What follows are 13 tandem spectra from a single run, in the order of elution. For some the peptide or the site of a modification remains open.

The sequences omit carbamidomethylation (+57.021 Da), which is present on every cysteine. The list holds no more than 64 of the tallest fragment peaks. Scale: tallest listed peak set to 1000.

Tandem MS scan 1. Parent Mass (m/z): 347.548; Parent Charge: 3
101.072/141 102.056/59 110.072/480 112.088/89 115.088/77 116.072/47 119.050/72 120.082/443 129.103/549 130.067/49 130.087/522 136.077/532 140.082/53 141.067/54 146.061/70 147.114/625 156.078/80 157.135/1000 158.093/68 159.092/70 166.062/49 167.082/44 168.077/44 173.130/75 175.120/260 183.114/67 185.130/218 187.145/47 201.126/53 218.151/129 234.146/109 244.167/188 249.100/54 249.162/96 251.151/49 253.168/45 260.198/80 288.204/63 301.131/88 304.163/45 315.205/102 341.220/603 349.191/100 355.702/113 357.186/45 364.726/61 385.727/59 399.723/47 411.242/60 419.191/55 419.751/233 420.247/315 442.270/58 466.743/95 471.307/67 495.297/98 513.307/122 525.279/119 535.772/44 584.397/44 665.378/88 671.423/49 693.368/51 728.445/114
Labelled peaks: Q immonium 101.072 | R-NH3 immonium 112.088 | y1-H2O 129.103 | y1-NH3 130.087 | y1 147.114 | a2 157.135 | b2 185.130 | y2-NH3 201.126 | y2 218.151 | y3 315.205 | y7^2+ 364.726 | y8-H2O^2+ 419.751 | y8-NH3^2+ 420.247 | y4 471.307 | y5 584.397 | y6 671.423 | y7 728.445
Candidate: AIQGSLRPAK [very strong]

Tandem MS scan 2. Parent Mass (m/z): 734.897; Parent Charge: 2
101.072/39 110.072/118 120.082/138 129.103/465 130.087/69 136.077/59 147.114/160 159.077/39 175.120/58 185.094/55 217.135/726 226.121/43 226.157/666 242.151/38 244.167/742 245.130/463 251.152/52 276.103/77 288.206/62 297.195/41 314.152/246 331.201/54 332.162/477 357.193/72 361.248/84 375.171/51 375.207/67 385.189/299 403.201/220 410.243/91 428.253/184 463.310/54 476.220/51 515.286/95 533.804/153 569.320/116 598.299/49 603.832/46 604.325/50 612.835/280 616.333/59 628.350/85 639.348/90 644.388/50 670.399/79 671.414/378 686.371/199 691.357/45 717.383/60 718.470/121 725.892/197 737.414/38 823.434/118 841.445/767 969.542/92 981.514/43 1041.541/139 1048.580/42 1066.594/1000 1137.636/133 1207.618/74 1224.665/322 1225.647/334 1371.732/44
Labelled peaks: Q immonium 101.072 | F immonium 120.082 | y1-H2O 129.103 | y1-NH3 130.087 | y1 147.114 | internal SA 159.077 | internal SP 185.094 | a2 217.135 | internal PQ 226.121 | y2-H2O 226.157 | y2 244.167 | b2 245.130 | internal APK 297.195 | b3-H2O 314.152 | y3 331.201 | b3 332.162 | a4 375.207 | b4-H2O 385.189 | b4 403.201 | y4-H2O 410.243 | y4 428.253 | y5 515.286 | y10^2+ 533.804 | y11^2+ 569.320 | y12-H2O^2+ 603.832 | y12-NH3^2+ 604.325 | y12^2+ 612.835 | y6 616.333 | b6 628.350 | internal PKPQTS 639.348 | y13^2+ 686.371 | precursor-H2O^2+ 725.892 | y8-H2O 823.434 | y8 841.445 | y9 969.542 | b10 1041.541 | y10-H2O 1048.580 | y10 1066.594 | y11 1137.636 | b12-H2O 1207.618 | y12 1224.665 | y13 1371.732
Candidate: PFSAPKPQTSPSPK [very strong]

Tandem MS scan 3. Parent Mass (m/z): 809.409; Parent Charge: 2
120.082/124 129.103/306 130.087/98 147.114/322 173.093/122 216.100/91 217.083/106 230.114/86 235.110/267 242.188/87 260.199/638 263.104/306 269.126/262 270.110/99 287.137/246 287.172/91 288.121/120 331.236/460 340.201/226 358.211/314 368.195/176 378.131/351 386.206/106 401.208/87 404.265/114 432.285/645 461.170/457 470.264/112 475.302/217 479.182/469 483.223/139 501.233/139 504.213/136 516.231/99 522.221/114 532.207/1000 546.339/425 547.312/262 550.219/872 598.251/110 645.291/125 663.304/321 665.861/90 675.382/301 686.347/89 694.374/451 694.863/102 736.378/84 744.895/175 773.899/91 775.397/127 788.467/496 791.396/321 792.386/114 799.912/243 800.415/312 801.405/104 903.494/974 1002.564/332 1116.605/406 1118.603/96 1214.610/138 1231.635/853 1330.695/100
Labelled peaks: y1-H2O 129.103 | y1-NH3 130.087 | y1 147.114 | internal AT 173.093 | internal GTG 216.100 | b3 230.114 | b4-H2O 269.126 | b4 287.137 | a5 358.211 | b5-H2O 368.195 | b5 386.206 | y3 404.265 | y4 475.302 | b6-H2O 483.223 | b6 501.233 | y5 546.339 | b7-NH3 598.251 | y12^2+ 665.861 | y6 675.382 | y13^2+ 694.374 | y14-NH3^2+ 736.378 | y14^2+ 744.895 | y7 788.467 | precursor-H2O^2+ 799.912 | precursor-NH3^2+ 800.415 | y8 903.494 | y9 1002.564 | y10 1116.605 | y11-NH3 1214.610 | y11 1231.635 | y12 1330.695
Candidate: AGTGVDNVDLEAATRK isolated at M+1 [strong]

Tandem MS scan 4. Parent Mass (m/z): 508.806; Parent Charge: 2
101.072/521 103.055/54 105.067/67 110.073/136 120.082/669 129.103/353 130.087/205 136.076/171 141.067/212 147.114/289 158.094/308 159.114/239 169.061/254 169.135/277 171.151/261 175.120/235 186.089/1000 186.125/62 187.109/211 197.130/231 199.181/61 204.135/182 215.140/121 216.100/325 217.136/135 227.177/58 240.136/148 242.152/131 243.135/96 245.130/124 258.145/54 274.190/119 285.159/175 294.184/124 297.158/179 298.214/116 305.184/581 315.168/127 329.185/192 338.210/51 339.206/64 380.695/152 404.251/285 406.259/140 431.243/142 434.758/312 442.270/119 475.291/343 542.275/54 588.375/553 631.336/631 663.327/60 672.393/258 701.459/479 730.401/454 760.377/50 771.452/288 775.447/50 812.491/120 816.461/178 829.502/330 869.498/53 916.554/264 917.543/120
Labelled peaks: Q immonium 101.072 | y1-H2O 129.103 | y1-NH3 130.087 | y1 147.114 | a2 159.114 | y2-H2O 186.125 | b2 187.109 | y2 204.135 | internal VTG-H2O 240.136 | internal VTG 258.145 | b3-H2O 297.158 | internal LLA 298.214 | y3 305.184 | b3 315.168 | internal SQL 329.185 | y4 404.251 | y8-H2O^2+ 406.259 | internal SQLL 442.270 | y5 475.291 | y6 588.375 | y7 701.459 | b8 812.491 | y9 916.554
Candidate: VSQLLAVTGK isolated at M+1 [moderate]; alternatively VSQ[+0.9840]LLAVTGK [very weak]
Either deamidation, or the instrument picked a heavier isotope.

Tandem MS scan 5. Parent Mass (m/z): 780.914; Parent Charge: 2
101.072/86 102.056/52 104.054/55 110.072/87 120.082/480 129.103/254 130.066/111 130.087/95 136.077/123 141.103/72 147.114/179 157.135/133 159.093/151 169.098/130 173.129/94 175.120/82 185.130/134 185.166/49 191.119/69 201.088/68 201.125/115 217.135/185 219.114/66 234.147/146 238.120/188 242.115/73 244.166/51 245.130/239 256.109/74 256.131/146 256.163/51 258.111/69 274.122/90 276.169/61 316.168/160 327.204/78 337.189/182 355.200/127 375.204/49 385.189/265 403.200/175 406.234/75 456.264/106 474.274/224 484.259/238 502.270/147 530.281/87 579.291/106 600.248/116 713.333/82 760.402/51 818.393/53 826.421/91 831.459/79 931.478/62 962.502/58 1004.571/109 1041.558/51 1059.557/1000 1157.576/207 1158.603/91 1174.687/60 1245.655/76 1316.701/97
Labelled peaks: Q immonium 101.072 | M immonium 104.054 | F immonium 120.082 | y1-H2O 129.103 | y1-NH3 130.087 | internal PA-CO 141.103 | y1 147.114 | internal PA 169.098 | internal IS-CO 173.129 | internal IS 201.125 | a2 217.135 | y2 234.147 | internal PAS-H2O 238.120 | b2 245.130 | internal PAS 256.131 | b3 316.168 | internal PASV 355.200 | a4 375.204 | b4-H2O 385.189 | b4 403.200 | a5 474.274 | b5-H2O 484.259 | b5 502.270 | y10^2+ 530.281 | internal PMGAQD 600.248 | y8 831.459 | y9 962.502 | y10-H2O 1041.558 | y10 1059.557 | y12 1245.655 | y13 1316.701
Candidate: FPASVPMGAQDLISK [very strong]

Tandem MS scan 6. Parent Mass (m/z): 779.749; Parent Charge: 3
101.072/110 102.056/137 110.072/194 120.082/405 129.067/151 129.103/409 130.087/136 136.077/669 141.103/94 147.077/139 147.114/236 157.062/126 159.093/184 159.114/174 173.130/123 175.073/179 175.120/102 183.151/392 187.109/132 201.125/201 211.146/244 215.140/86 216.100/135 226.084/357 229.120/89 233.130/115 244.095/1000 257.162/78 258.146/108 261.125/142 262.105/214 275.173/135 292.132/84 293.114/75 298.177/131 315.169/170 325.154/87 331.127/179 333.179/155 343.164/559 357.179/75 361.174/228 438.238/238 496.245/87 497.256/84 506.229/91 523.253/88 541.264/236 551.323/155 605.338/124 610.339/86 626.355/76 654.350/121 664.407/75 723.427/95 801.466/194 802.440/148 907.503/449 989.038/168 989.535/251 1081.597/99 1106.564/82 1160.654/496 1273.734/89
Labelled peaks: Q immonium 101.072 | H immonium 110.072 | y1-H2O 129.103 | y1-NH3 130.087 | Y immonium 136.077 | a2 147.077 | y1 147.114 | b2-H2O 157.062 | internal SV-CO 159.114 | internal LS-CO 173.130 | b2 175.073 | internal PL-CO 183.151 | internal SV 187.109 | internal LS 201.125 | internal PL 211.146 | internal SQ 216.100 | internal DL 229.120 | internal YP-CO 233.130 | b3-H2O 244.095 | y2-H2O 257.162 | y2-NH3 258.146 | internal YP 261.125 | b3 262.105 | y2 275.173 | internal YQ 292.132 | internal PLS 298.177 | internal SQD 331.127 | a4 333.179 | b4-H2O 343.164 | internal QDL 357.179 | b4 361.174 | y3 438.238 | internal PYVH 497.256 | b5-H2O 506.229 | internal PLSQD 541.264 | y4 551.323 | internal PYVHI 610.339 | internal PLSQDL 654.350 | y5 664.407 | internal PYVHII 723.427 | y6 801.466 | y13^2+ 802.440 | y15^2+ 907.503 | y16^2+ 989.038 | y16^2+ 13C 989.535 | y9 1160.654 | y10 1273.734
Candidate: SSSVYPLSQDLPYVHIIYQK [very strong]

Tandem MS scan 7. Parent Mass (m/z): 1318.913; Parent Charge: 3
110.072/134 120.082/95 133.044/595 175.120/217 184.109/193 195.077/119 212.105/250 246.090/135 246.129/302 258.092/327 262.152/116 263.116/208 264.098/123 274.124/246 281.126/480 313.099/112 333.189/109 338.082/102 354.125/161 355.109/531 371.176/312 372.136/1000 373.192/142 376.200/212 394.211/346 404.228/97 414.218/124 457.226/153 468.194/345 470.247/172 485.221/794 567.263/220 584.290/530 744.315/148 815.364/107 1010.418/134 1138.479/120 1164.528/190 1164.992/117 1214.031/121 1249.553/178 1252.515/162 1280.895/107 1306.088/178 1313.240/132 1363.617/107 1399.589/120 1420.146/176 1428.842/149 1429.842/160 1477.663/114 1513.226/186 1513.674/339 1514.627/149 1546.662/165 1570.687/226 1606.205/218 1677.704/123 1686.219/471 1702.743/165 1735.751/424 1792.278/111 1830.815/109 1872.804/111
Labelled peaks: H immonium 110.072 | F immonium 120.082 | C(cam) immonium 133.044 | y1 175.120 | a2 184.109 | b2-NH3 195.077 | b2 212.105 | internal CI-CO 246.129 | internal PC 258.092 | y2 262.152 | internal CI 274.124 | y3 333.189 | b3-H2O 354.125 | b3-NH3 355.109 | internal PCI 371.176 | b3 372.136 | internal CIV 373.192 | internal VFF 394.211 | y4 404.228 | a4 457.226 | b4-NH3 468.194 | internal PCIV 470.247 | b4 485.221 | b5-NH3 567.263 | b5 584.290 | b6 744.315 | b7 815.364 | y9 1010.418 | y10 1138.479 | y21^2+ 1214.031 | y22^2+ 1249.553 | y11 1252.515 | y34^3+ 1280.895 | y23^2+ 1306.088 | precursor-NH3^3+ 1313.240 | y24^2+ 1363.617 | y12 1399.589 | y25^2+ 1420.146 | y26^2+ 1477.663 | y13 1546.662 | y28^2+ 1570.687 | y29^2+ 1606.205 | y30-NH3^2+ 1677.704 | y30^2+ 1686.219 | y15 1702.743 | y31^2+ 1735.751 | y32^2+ 1792.278 | y16 1830.815
Candidate: NPCIVCADADLDLAVECAHQGVFFNQGQCCTAASR [very strong]

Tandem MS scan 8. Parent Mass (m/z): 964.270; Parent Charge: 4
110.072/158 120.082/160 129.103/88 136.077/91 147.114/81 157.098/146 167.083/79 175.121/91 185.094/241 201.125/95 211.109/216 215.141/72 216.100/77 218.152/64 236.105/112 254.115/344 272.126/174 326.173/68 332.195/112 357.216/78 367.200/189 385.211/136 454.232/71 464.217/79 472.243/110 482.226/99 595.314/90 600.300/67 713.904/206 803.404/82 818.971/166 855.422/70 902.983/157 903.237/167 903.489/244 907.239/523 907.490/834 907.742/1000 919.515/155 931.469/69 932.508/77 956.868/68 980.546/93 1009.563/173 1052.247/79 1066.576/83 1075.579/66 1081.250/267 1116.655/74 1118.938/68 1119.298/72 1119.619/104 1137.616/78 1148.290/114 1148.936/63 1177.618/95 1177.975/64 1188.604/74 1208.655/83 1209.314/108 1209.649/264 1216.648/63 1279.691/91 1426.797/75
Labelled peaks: H immonium 110.072 | y1-H2O 129.103 | y1 147.114 | a2 201.125 | b2-H2O 211.109 | y2 218.152 | internal PSS-H2O 254.115 | internal PSS 272.126 | b3 326.173 | y3 332.195 | internal PSSL 385.211 | internal PSSLS 472.243 | b5-H2O 482.226 | b6-H2O 595.314 | internal PSSLSQ 600.300 | y13^2+ 713.904 | y15^2+ 818.971 | y36^4+ 907.239 | y36^4+ 13C 907.490 | y36^4+ 13C2 907.742 | y28^3+ 956.868 | y29^3+ 980.546 | y30^3+ 1009.563 | y31^3+ 1052.247 | y32^3+ 1081.250 | y22^2+ 1116.655 | y33^3+ 1118.938 | y36^3+ 1209.314 | y36^3+ 13C 1209.649 | y11 1216.648 | y13 1426.797
Candidate: [+42.0106]-SVPSSLSQSAINANSHGGPALSLPLPLHAAHNQLLNAK [strong]

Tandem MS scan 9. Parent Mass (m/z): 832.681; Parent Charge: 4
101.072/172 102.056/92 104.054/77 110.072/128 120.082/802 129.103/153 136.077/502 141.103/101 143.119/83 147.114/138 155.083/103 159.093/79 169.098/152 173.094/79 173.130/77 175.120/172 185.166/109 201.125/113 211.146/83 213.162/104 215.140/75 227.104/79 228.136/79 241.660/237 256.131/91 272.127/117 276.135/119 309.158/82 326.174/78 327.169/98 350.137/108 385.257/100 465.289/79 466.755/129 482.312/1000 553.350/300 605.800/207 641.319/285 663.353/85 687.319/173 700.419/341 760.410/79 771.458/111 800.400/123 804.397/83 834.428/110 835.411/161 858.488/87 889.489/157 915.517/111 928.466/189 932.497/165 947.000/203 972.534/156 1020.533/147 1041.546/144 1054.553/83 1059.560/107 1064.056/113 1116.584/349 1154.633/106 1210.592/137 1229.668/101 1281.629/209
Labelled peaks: F immonium 120.082 | Y immonium 136.077 | internal PA-CO 141.103 | b2 155.083 | internal PA 169.098 | internal AT 173.094 | internal SL-CO 173.130 | y1 175.120 | internal SL 201.125 | internal PL 211.146 | y4^2+ 241.660 | internal PAS 256.131 | internal AFG 276.135 | internal APAS 327.169 | internal AYD 350.137 | y3 385.257 | y4-NH3 465.289 | b10^2+ 466.755 | y4 482.312 | y5 553.350 | b12^2+ 605.800 | b13^2+ 641.319 | y6 700.419 | b8 760.410 | y7 771.458 | b17^2+ 804.397 | y8 858.488 | y9 915.517 | b10 932.497 | y10 972.534 | y11-H2O 1041.546 | y11 1059.560 | y12 1116.584 | b12 1210.592 | y13 1229.668 | b13 1281.629
Candidate: GPSPRPPATAYDAPASAFGSSLLGSGGSAFAPPLR [very strong]

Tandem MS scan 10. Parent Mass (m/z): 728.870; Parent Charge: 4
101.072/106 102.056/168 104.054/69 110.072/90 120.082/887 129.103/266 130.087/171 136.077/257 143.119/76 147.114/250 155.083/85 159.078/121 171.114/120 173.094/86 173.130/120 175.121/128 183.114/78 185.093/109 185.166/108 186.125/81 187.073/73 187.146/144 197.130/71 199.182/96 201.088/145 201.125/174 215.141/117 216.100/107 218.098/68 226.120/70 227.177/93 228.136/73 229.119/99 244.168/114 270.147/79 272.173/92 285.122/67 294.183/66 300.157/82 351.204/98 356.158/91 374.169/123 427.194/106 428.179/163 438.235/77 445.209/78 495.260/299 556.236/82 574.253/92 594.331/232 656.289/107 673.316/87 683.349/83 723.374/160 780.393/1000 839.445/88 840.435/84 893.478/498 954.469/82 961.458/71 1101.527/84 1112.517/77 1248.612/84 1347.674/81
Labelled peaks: E immonium 102.056 | F immonium 120.082 | y1-H2O 129.103 | y1-NH3 130.087 | internal LG-CO 143.119 | y1 147.114 | internal TA-H2O 155.083 | b2 159.078 | internal LG 171.114 | internal TA 173.094 | internal PS 185.093 | internal GE 187.073 | internal VP 197.130 | internal AE 201.088 | internal EV-CO 201.125 | internal NT 216.100 | internal EV 229.119 | y2 294.183 | internal AEV 300.157 | y3 351.204 | b4-H2O 356.158 | b4 374.169 | b5-H2O 427.194 | b5-NH3 428.179 | y4 438.235 | b5 445.209 | y5 495.260 | b6-H2O 556.236 | b6 574.253 | y6 594.331 | b7-NH3 656.289 | b7 673.316 | y7 723.374 | y8 780.393 | y9 893.478
Candidate: ASNTAEVFFDGVRVPSENVLGEVGSGFK [very strong]

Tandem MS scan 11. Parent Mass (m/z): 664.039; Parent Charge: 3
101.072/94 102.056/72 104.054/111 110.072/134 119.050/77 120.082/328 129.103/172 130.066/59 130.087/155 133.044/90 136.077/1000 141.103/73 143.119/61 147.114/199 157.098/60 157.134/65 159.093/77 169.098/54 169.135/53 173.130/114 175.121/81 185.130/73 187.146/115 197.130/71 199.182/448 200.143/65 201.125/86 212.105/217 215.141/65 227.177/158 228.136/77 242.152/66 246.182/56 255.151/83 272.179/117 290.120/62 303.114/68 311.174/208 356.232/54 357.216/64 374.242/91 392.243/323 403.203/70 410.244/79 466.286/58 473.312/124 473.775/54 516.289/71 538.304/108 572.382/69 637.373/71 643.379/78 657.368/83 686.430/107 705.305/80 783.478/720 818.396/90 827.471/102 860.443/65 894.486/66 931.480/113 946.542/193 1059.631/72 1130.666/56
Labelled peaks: Q immonium 101.072 | M immonium 104.054 | y1-H2O 129.103 | y1-NH3 130.087 | C(cam) immonium 133.044 | Y immonium 136.077 | y1 147.114 | internal AL-CO 157.134 | internal IS-CO 173.130 | internal AL 185.130 | a2 199.182 | internal IS 201.125 | internal PN 212.105 | b2 227.177 | internal VQ 228.136 | y2 246.182 | internal SAM 290.120 | internal CAA 303.114 | internal PNV 311.174 | y3-H2O 356.232 | y3-NH3 357.216 | y3 374.242 | y7^2+ 392.243 | internal ISAM 403.203 | internal PNVV 410.244 | y4 473.312 | y8^2+ 473.775 | b5 516.289 | internal PNVVQ 538.304 | y5 572.382 | internal PNVVQV 637.373 | y6 686.430 | y7 783.478 | b8 860.443 | b9 931.480 | y8 946.542 | y9 1059.631 | y10 1130.666
Candidate: LISAMLCAALYPNVVQVK [very strong]

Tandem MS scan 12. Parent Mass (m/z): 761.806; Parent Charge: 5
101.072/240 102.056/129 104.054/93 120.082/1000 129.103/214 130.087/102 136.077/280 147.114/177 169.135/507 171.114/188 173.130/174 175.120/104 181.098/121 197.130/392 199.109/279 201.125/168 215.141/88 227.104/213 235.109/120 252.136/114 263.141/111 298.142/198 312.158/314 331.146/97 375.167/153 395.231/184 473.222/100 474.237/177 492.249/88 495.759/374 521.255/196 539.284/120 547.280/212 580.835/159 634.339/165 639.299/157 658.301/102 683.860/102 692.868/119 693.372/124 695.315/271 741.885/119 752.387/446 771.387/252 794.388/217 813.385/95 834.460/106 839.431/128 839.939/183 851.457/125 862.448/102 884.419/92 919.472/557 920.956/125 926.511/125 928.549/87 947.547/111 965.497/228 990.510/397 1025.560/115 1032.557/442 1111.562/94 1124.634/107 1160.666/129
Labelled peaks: Q immonium 101.072 | M immonium 104.054 | y1 175.120 | b3 331.146 | b5 473.222 | y9^2+ 495.759 | b7 658.301 | y13-H2O^2+ 683.860 | y13^2+ 692.868 | y13^2+ 13C 693.372 | y6 695.315 | b8 771.387 | y7 794.388 | y9-CH4SO 926.511 | y9 990.510 | b12 1111.562
Candidate: AMQAAGQIPATALLPTMTPDGLAVTPTPVPVVGSQM[+15.9949]TR [strong]

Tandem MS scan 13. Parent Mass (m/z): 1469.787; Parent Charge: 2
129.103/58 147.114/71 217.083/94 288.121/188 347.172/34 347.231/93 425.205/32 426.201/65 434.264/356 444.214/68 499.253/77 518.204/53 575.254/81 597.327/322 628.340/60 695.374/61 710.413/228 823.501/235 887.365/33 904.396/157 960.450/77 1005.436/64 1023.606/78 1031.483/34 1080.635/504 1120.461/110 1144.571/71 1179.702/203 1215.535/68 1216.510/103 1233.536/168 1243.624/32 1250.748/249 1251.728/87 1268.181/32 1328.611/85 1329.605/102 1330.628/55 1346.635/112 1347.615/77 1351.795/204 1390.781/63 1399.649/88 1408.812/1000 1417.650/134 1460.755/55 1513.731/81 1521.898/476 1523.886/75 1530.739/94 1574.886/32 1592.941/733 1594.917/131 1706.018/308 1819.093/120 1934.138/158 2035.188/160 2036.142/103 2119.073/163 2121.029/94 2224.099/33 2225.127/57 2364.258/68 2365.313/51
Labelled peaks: y1-H2O 129.103 | y1 147.114 | b2 217.083 | b3 288.121 | y3 347.231 | b5-H2O 426.201 | y4 434.264 | b5 444.214 | b6 575.254 | y5 597.327 | y6 710.413 | y7 823.501 | b9-NH3 887.365 | b9 904.396 | b10 1005.436 | y9 1023.606 | y10 1080.635 | b11 1120.461 | y11 1179.702 | b12-H2O 1215.535 | b12-NH3 1216.510 | b12 1233.536 | y12 1250.748 | y25-NH3^2+ 1268.181 | b13-H2O 1328.611 | b13-NH3 1329.605 | b13 1346.635 | y13 1351.795 | y14-H2O 1390.781 | b14-H2O 1399.649 | y14 1408.812 | b14 1417.650 | precursor-H2O^2+ 1460.755 | b15-NH3 1513.731 | y15 1521.898 | b15 1530.739 | y16 1592.941 | y17 1706.018 | y18 1819.093 | y19 1934.138 | y20 2035.188
Candidate: SEAVGMSNQTDLLALGTAVGSILLYSTVK [very strong]

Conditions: Sample species: Homo sapiens. The sample: material: cell line; strain: IOSE397. The proteins were cleaved with trypsin. Fragmentation | HCD.